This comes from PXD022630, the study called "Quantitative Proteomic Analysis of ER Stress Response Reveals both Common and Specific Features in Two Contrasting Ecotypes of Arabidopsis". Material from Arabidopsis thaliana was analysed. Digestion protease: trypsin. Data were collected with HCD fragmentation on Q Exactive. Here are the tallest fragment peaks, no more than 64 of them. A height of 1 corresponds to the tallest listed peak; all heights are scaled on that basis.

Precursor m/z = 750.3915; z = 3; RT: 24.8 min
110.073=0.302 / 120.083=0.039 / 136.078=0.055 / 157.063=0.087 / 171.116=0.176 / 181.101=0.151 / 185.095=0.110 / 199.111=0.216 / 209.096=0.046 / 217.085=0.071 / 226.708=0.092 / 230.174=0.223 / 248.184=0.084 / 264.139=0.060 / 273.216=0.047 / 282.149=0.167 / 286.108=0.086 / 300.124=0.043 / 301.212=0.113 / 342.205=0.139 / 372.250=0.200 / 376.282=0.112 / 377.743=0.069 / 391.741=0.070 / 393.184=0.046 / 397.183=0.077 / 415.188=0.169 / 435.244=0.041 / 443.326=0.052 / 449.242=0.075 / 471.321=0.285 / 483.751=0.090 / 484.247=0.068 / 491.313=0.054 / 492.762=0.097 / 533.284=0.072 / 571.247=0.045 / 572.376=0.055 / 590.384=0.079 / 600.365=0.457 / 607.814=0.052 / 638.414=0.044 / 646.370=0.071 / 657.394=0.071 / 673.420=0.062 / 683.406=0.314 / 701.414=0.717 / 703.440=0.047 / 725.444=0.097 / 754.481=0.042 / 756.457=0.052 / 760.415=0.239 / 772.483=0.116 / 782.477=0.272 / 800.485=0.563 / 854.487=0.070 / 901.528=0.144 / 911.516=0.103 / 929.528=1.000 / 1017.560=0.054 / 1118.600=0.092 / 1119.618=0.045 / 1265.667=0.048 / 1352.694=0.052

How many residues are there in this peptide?
Number of residues: 18.

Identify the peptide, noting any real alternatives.
(+229.16)-SESINHSFTYESPLPVGR
Est. probability: 0.99
Alternatives: nothing close

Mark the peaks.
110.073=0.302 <imm H> / 120.083=0.039 <imm F> / 136.078=0.055 <imm Y> / 157.063=0.087 <?> / 171.116=0.176 <?> / 181.101=0.151 <?> / 185.095=0.110 <?> / 199.111=0.216 <?> / 209.096=0.046 <?> / 217.085=0.071 <?> / 226.708=0.092 <?> / 230.174=0.223 <cleaved tag> / 248.184=0.084 <?> / 264.139=0.060 <?> / 273.216=0.047 <?> / 282.149=0.167 <?> / 286.108=0.086 <?> / 300.124=0.043 <?> / 301.212=0.113 <?> / 342.205=0.139 <?> / 372.250=0.200 <?> / 376.282=0.112 <?> / 377.743=0.069 <?> / 391.741=0.070 <?> / 393.184=0.046 <?> / 397.183=0.077 <?> / 415.188=0.169 <?> / 435.244=0.041 <?> / 443.326=0.052 <?> / 449.242=0.075 <b6^2> / 471.321=0.285 <?> / 483.751=0.090 <b7-18^2> / 484.247=0.068 <b7-17^2> / 491.313=0.054 <?> / 492.762=0.097 <b7^2> / 533.284=0.072 <b3> / 571.247=0.045 <?> / 572.376=0.055 <?> / 590.384=0.079 <?> / 600.365=0.457 <?> / 607.814=0.052 <b9-18^2> / 638.414=0.044 <y6> / 646.370=0.071 <b4> / 657.394=0.071 <?> / 673.420=0.062 <?> / 683.406=0.314 <?> / 701.414=0.717 <?> / 703.440=0.047 <?> / 725.444=0.097 <y7> / 754.481=0.042 <?> / 756.457=0.052 <?> / 760.415=0.239 <b5> / 772.483=0.116 <?> / 782.477=0.272 <?> / 800.485=0.563 <?> / 854.487=0.070 <y8> / 901.528=0.144 <?> / 911.516=0.103 <?> / 929.528=1.000 <?> / 1017.560=0.054 <y9> / 1118.600=0.092 <y10> / 1119.618=0.045 <y10 iso1> / 1265.667=0.048 <y11> / 1352.694=0.052 <y12>

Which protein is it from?
Proteasome subunit alpha type-1-A (PAF1, P34066), residues 90 to 107; number of other genes with the same peptide: 3.